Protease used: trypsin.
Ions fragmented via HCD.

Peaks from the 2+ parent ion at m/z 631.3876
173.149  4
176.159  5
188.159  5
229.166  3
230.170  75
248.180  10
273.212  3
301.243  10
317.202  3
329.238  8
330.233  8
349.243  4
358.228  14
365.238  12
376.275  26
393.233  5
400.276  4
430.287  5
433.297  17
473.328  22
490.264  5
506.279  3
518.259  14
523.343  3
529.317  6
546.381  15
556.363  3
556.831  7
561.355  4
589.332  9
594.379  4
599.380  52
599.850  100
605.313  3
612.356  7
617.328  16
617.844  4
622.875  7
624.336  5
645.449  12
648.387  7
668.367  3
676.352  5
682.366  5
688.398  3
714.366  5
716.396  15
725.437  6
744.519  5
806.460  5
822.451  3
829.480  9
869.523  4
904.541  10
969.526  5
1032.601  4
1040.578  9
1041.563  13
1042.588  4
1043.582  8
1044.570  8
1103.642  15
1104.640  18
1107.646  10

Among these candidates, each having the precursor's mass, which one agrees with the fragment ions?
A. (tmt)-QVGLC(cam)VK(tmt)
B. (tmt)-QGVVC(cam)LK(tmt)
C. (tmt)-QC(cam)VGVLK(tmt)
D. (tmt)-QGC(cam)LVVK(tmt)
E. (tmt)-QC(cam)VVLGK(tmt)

(tmt)-QC(cam)VVLGK(tmt), labeled E. Matches (b and y ions) = 3 for A, 3 for B, 7 for C, 3 for D and 11 for E.

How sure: 95%
Explained peaks:
y1: 376.28
y2: 433.30
y3: 546.38
y4: 645.45
y5: 744.52
y6: 904.54
b1: 358.23
b2: 518.26
b3: 617.33
b4: 716.40
b5: 829.48
a1: 330.23
a2: 490.26
a3: 589.33
a4: 688.40
p-17^2: 622.88
whole tag: 230.17